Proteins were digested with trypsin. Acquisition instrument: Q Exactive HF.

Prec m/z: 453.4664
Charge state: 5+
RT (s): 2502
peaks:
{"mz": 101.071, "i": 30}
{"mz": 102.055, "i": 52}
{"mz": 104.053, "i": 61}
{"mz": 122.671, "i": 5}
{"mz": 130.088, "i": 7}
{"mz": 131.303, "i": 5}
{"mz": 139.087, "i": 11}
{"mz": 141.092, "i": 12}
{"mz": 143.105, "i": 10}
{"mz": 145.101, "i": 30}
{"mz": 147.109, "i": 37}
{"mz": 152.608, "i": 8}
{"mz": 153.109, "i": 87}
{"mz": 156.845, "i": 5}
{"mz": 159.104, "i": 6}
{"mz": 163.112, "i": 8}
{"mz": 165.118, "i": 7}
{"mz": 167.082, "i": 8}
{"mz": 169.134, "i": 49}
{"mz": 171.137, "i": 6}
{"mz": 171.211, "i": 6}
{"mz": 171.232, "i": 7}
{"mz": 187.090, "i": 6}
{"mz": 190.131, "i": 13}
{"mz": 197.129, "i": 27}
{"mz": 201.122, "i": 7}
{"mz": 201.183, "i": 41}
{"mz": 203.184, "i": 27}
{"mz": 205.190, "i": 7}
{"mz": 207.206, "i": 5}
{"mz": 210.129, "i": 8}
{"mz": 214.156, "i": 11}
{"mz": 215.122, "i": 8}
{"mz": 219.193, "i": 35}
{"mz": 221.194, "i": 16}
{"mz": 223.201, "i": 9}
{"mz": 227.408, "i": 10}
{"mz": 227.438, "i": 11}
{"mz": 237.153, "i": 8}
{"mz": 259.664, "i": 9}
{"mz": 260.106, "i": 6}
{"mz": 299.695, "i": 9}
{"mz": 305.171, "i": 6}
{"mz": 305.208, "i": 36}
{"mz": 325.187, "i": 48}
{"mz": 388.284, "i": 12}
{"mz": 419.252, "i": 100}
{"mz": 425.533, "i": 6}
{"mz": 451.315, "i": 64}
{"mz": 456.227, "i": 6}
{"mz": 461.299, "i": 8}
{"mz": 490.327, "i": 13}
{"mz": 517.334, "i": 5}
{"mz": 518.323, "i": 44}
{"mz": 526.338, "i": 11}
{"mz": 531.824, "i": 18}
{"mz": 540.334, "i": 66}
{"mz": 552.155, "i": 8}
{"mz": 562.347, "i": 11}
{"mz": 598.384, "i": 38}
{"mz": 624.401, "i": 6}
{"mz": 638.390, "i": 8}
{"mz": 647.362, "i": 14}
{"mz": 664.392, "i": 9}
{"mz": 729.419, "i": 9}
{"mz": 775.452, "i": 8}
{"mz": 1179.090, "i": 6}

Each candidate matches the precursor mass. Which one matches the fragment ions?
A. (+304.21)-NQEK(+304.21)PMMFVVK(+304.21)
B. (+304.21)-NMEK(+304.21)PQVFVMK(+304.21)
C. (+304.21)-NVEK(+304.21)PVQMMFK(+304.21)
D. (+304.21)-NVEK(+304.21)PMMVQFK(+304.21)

C fits best. Matched b and y ion counts: 2 for A, 2 for B, 9 for C and 7 for D.

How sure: 0.99
Matched peaks: 101.071 (imm(Q)), 102.055 (imm(E)), 104.053 (imm(M)), 299.695 (y2++), 305.208 (cleaved tag), 325.187 (int. PVQ), 419.252 (b1), 451.315 (y1), 456.227 (int. PVQM), 490.327 (a2), 518.323 (b2), 531.824 (b4-NH3++), 540.334 (b4++), 598.384 (y2), 638.390 (b6++), 647.362 (b3), 729.419 (y3)